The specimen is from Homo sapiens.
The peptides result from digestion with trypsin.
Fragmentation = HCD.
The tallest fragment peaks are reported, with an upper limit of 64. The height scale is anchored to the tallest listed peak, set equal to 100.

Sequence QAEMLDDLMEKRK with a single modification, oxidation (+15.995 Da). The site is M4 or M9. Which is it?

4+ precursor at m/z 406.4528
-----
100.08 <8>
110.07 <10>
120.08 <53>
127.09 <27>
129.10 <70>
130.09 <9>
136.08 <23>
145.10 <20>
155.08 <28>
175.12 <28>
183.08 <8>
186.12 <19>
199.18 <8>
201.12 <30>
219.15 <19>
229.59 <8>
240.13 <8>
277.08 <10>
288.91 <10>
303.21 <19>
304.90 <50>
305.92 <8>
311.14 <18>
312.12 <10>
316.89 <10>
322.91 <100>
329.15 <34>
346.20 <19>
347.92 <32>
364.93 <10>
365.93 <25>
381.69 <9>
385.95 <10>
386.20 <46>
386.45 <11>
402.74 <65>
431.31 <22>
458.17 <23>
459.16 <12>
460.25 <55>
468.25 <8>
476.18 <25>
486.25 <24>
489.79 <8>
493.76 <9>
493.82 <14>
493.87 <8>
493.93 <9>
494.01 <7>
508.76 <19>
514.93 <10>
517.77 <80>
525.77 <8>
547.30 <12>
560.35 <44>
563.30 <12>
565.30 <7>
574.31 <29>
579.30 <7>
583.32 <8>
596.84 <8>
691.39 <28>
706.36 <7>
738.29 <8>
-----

Site: M4. Peptide: QAEM(ox)LDDLMEKRK. M4, not M9, is consistent with y6(2+) at 402.74, y7(2+) at 460.25 and y8(2+) at 517.77.

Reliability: secure
Fragment assignments: y1-H2O 129.10, y1-NH3 130.09, b2-NH3 183.08, y2 303.21, b3-H2O 311.14, b3-NH3 312.12, b3 329.15, y5(2+) 346.20, y6(2+) 402.74, y3 431.31, b4-H2O 458.17, b4-NH3 459.16, y7(2+) 460.25, b4 476.18, y8-H2O(2+) 508.76, y8(2+) 517.77, y4 560.35, y9(2+) 574.31, y5 691.39